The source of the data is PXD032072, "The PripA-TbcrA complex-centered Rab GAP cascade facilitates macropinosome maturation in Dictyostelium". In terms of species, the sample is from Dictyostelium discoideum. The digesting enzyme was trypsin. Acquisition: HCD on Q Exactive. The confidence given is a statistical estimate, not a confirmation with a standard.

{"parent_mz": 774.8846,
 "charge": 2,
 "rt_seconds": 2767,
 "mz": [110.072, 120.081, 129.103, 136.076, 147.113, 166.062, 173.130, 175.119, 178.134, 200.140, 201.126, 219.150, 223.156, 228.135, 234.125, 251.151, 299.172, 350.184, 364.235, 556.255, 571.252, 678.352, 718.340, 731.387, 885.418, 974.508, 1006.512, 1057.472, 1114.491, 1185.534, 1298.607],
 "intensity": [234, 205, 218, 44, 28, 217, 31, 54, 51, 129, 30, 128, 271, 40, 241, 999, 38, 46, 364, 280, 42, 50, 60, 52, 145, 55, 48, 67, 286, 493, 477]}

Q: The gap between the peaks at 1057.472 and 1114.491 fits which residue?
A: The two peaks differ by 57.019; this matches glycine (G), residue mass 57.021.

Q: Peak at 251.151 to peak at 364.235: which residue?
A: The observed gap, 113.084, agrees with the residue mass of leucine or isoleucine (L/I), 113.084.

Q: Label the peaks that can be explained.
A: y1 at 175.119, y4 at 556.255, y7 at 885.418, y9 at 1057.472, y10 at 1114.491, y11 at 1185.534, y12 at 1298.607, y13++ at 718.340, b2 at 251.151, b3 at 364.235, a2 at 223.156, int(LAGG) at 299.172, Imm-H at 110.072, Imm-Y at 136.076

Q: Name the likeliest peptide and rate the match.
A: LHLAGGDLTDYMSR
P(correct): 99%